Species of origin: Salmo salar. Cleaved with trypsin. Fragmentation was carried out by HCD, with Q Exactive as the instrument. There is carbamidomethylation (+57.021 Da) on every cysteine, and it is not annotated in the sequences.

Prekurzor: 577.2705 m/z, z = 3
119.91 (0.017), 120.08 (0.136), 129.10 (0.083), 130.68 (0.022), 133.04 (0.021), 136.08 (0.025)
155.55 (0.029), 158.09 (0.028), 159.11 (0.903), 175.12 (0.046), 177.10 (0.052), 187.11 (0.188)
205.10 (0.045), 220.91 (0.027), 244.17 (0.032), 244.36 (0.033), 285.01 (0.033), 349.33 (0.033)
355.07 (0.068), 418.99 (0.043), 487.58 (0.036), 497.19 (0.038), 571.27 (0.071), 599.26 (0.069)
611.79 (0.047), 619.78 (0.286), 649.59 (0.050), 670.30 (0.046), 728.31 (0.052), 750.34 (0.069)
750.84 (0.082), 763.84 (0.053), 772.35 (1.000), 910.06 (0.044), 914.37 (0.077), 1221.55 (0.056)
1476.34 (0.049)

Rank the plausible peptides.
SVGFTPARGEEYTCR (99%)

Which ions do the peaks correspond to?
mz,ion
772.35,y13++
159.11,a2
619.78,y10++
187.11,b2
120.08,immonium F
914.37,y7
571.27,precursor-H2O+++
599.26,y4
763.84,y13-NH3++
177.10,int(GF-CO)
728.31,y5
175.12,y1
670.30,y11++
205.10,int(GF)
158.09,y1-NH3
136.08,immonium Y
133.04,immonium C(cam)